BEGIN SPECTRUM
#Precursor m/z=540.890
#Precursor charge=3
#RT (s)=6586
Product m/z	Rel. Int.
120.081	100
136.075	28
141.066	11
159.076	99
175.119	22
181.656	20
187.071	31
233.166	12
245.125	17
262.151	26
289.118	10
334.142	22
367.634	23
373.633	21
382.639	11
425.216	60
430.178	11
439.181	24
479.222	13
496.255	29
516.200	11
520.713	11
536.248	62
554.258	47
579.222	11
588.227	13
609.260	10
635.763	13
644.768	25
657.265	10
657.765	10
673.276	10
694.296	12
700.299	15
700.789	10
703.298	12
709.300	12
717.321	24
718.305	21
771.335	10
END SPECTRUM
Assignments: -
Candidate sequences: no confident match
Observed mass: 1619.648 Da

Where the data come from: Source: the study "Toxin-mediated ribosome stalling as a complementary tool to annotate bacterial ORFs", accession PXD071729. The sample originates from Mycobacterium tuberculosis H37Rv. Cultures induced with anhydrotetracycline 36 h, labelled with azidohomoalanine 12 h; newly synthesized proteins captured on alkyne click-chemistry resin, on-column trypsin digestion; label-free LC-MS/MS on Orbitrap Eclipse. Proteolysis: trypsin. Mass spectrometer used: Orbitrap Eclipse.